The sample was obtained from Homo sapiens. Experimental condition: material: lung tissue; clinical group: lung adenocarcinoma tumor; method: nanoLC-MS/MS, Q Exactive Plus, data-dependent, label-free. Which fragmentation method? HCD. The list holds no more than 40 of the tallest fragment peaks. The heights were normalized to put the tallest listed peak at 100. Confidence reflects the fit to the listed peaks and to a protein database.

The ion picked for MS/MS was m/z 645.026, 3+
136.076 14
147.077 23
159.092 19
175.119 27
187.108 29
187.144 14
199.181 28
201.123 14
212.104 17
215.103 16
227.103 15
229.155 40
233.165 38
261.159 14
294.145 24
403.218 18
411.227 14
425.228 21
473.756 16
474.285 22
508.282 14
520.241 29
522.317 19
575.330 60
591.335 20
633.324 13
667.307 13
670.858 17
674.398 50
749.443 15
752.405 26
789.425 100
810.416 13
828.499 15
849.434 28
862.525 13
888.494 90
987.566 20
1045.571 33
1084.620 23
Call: FIDKFTPPVVN[Deamidated]VTWLR
Confidence: confident
Formula: C94H141N21O23
Monoisotopic mass: 1932.0509 Da
Intensity explained: 65%
Protein: HLA class II histocompatibility antigen, DR alpha chain (HLA-DRA, P01903)
Residues: 133-148
Measured neutral mass: 1932.056 Da
Annotated peaks: 175.119 is y1 | 474.285 is y3 | 575.330 is y4 | 674.398 is y5 | 789.425 is y6 | 888.494 is y7 | 987.566 is y8 | 1084.620 is y9 | 591.335 is y10²⁺ | 261.159 is b2 | 752.405 is b6 | 425.228 is b7²⁺ | 473.756 is b8²⁺ | 1045.571 is b9 | 670.858 is b12-H2O²⁺ | 233.165 is a2 | 187.108 is internal-VN[Deamidated]-CO | 201.123 is internal-VT | 215.103 is internal-VN[Deamidated] | 411.227 is internal-PVVN[Deamidated] | 159.092 is immonium W